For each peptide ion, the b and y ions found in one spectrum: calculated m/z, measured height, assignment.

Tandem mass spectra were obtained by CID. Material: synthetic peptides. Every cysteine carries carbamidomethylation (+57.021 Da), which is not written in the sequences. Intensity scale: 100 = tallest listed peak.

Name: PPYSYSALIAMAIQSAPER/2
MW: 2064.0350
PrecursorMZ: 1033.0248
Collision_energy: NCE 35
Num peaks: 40
358.176 9 b3
401.214 15 y3
445.208 9 b4
472.251 10 y4
537.274 1 y10^2+
559.283 12 y5
593.816 3 y11^2+
608.271 8 b5
650.358 3 y12^2+
685.877 1 y13^2+
687.342 20 y6
695.304 6 b6
729.393 2 y14^2+
766.341 15 b7
800.426 27 y7
810.924 3 y15^2+
854.440 5 y16^2+
871.463 37 y8
879.425 31 b8
935.972 3 y17^2+
984.498 7 y18^2+
992.509 41 b9
1002.504 48 y9
1063.546 16 b10
1073.541 100 y10
1186.625 63 y11
1194.586 9 b11
1265.623 9 b12
1299.709 49 y12
1370.746 28 y13
1378.708 14 b13
1457.778 40 y14
1506.766 6 b14
1593.798 4 b15
1620.841 12 y15
1664.835 5 b16
1707.873 15 y16
1870.937 7 y17
1890.931 4 b18
1967.990 2 y18

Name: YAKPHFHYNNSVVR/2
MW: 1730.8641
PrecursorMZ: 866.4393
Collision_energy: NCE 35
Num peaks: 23
363.203 3 b3
460.255 4 b4
568.286 3 y9^2+
574.331 3 y5
579.778 2 b9^2+
597.314 5 b5
636.799 16 b10^2+
685.342 100 y11^2+
688.374 13 y6
744.383 11 b6
749.389 28 y12^2+
779.383 3 b13^2+
784.908 3 y13^2+
851.437 25 y7
881.442 6 b7
988.496 56 y8
1044.505 5 b8
1135.564 41 y9
1158.548 2 b9
1272.591 11 b10
1369.676 62 y11
1458.691 1 b12
1557.760 6 b13

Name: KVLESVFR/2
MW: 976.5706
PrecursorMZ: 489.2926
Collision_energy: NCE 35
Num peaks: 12
175.119 3 y1
228.171 7 b2
322.187 3 y2
341.255 4 b3
421.256 3 y3
470.297 4 b4
508.288 24 y4
637.330 29 y5
656.398 2 b6
750.414 100 y6
803.466 3 b7
849.483 68 y7

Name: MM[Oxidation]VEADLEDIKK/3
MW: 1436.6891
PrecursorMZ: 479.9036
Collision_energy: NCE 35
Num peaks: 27
147.113 3 y1
194.650 3 y3^2+
252.163 3 y4^2+
275.208 3 y2
279.083 18 b2
316.684 2 y5^2+
373.226 54 y6^2+
378.152 7 b3
388.292 8 y3
430.740 5 y7^2+
466.258 10 y8^2+
503.319 29 y4
507.194 7 b4
530.780 20 y9^2+
578.231 5 b5
580.314 100 y10^2+
632.361 23 y5
646.299 4 b11^2+
653.832 97 y11^2+
693.258 38 b6
745.445 9 y6
806.342 6 b7
860.472 4 y7
931.509 8 y8
1050.412 2 b9
1060.552 2 y9
1163.496 2 b10

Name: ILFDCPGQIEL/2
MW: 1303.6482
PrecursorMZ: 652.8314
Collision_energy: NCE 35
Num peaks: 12
227.175 10 b2
261.145 23 y2
374.244 38 b3
489.271 21 b4
502.287 13 y4
559.309 10 y5
746.354 3 b6
803.376 10 b7
816.392 18 y7
931.434 67 b8
1044.518 100 b9
1173.561 15 b10

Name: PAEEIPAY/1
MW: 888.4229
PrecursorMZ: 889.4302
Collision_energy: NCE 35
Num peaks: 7
298.140 12 b3
350.171 7 y3
427.182 36 b4
463.255 3 y4
540.266 100 b5
637.319 4 b6
708.356 13 b7

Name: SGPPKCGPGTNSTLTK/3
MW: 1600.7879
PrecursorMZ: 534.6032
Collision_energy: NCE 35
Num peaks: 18
242.114 4 b3
339.166 4 b4
391.187 4 b8^2+
459.748 22 y9^2+
462.292 4 y4
470.221 13 b10^2+
488.259 13 y10^2+
527.243 4 b11^2+
549.324 9 y5
627.292 4 b6
632.322 9 y12^2+
663.367 22 y6
680.848 100 y13^2+
684.313 17 b7
728.348 9 b15^2+
729.375 48 y14^2+
764.415 9 y7
821.436 9 y8

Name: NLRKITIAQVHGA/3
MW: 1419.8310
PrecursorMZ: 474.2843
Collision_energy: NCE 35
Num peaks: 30
147.076 6 y2
228.134 6 b2
256.135 3 y5^2+
284.135 24 y3
291.653 4 y6^2+
313.211 24 b5^2+
348.195 10 y7^2+
363.735 14 b6^2+
383.204 14 y4
384.235 14 b3
398.719 14 y8^2+
420.277 43 b7^2+
455.261 11 y9^2+
455.795 70 b8^2+
511.262 21 y5
512.330 49 b4
519.309 1 y10^2+
519.825 9 b9^2+
569.359 59 b10^2+
582.299 100 y6
597.359 23 y11^2+
625.414 30 b5
637.888 57 b11^2+
653.901 9 y12^2+
666.399 6 b12^2+
695.383 33 y7
726.462 7 b6
796.431 23 y8
839.546 3 b7
910.583 3 b8

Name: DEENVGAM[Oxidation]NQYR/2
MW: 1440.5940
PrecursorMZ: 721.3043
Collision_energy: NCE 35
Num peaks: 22
245.077 4 b2
338.182 7 y2
374.119 5 b3
428.193 2 y7^2+
466.241 5 y3
488.162 10 b4
534.748 4 y9^2+
580.284 13 y4
587.231 54 b5
599.269 13 y10^2+
644.252 4 b6
663.791 5 y11^2+
727.319 10 y5
798.356 10 y6
855.378 100 y7
862.325 4 b8
954.446 13 y8
976.368 3 b9
1068.489 8 y9
1104.426 5 b10
1197.532 1 y10
1267.490 5 b11

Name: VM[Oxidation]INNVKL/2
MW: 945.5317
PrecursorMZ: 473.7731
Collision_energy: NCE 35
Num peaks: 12
247.111 25 b2
260.197 24 y2
359.265 5 y3
360.195 10 b3
408.226 10 b7^2+
424.239 17 y7^2+
587.351 25 y5
588.281 16 b5
687.349 46 b6
700.435 100 y6
815.444 6 b7
847.471 9 y7

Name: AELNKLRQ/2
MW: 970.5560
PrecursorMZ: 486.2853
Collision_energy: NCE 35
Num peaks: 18
147.076 3 y1
201.087 23 b2
272.682 9 y4^2+
303.178 14 y2
314.171 7 b3
329.703 9 y5^2+
335.200 7 b6^2+
386.245 100 y6^2+
413.251 44 b7^2+
416.262 33 y3
428.214 8 b4
450.767 13 y7^2+
544.357 18 y4
556.309 4 b5
658.399 32 y5
669.393 8 b6
771.484 35 y6
825.494 12 b7

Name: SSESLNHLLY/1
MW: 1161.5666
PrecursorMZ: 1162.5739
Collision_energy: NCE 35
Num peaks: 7
545.308 5 y4
659.351 3 y5
755.332 20 b7
859.467 5 y7
868.416 76 b8
981.500 100 b9
988.510 1 y8